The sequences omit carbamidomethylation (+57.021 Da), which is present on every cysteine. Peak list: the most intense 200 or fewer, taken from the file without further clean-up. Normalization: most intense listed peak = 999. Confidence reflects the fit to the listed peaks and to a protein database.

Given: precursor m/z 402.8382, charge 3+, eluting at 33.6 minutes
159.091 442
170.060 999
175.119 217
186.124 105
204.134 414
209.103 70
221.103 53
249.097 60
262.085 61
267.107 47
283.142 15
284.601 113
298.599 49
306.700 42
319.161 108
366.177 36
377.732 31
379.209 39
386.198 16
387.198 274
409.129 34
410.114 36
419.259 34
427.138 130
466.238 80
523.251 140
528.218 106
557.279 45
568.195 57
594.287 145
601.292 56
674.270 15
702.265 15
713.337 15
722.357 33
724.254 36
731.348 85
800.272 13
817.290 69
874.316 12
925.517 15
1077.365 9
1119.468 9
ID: WCEHAGFDGK [very high, 99%]
Molecular formula: C53H71N15O16S
Precursor mass error: +0.3 ppm
Bonds covered: 5 of 9
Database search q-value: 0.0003
From protein: Properdin-like (LOC106572045, A0A1S3MDI6)
Protein positions: 342-351
Protein's organism: Salmo salar
Residues whose order the peaks leave open: W1-E3, G6-F7, G9-K10
Marked peaks:
W immonium 159.091
y2 204.134
y6 594.287
y5 523.251
internal CEH 427.138
y3 319.161
y2-18 186.124
y7 731.348
y7(2+) 366.177
internal CEH-18 409.129
y7-18 713.337

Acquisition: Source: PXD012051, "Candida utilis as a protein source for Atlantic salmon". Sample organism: Salmo salar. Experimental condition: material: blood plasma. Proteolysis: trypsin. Acquisition instrument: Q Exactive.